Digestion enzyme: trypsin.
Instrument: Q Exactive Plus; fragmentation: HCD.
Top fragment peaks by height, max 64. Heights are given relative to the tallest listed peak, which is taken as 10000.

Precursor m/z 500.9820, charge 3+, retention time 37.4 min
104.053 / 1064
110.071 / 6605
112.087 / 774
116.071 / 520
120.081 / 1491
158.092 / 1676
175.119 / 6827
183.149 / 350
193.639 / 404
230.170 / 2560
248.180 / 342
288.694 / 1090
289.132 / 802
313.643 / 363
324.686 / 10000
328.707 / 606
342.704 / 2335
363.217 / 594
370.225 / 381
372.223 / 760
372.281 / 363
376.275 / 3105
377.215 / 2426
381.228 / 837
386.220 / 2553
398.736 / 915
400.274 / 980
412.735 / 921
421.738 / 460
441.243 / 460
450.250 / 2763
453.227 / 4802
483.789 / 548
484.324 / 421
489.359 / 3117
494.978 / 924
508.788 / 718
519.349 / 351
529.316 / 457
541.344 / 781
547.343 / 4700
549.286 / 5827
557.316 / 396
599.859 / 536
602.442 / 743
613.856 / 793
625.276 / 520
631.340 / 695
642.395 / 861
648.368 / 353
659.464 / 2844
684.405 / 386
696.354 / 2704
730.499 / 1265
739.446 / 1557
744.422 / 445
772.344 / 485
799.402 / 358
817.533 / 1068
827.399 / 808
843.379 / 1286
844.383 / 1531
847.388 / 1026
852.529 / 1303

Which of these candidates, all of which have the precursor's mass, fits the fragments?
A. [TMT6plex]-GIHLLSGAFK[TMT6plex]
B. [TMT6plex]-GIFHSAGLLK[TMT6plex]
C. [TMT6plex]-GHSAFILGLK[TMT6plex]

The peptide is [TMT6plex]-GIFHSAGLLK[TMT6plex] (B).

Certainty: 99%
Peak identities: 110.071 (imm H), 120.081 (imm F), 230.170 (whole tag), 342.704 (b4^2), 372.281 (a2), 376.275 (y1), 377.215 (b5-H2O^2), 386.220 (b5^2), 400.274 (b2), 412.735 (b6-H2O^2), 421.738 (b6^2), 441.243 (b7-H2O^2), 450.250 (b7^2), 489.359 (y2), 494.978 (parent-H2O^3), 519.349 (a3), 547.343 (b3), 602.442 (y3), 659.464 (y4), 684.405 (b4), 730.499 (y5), 817.533 (y6)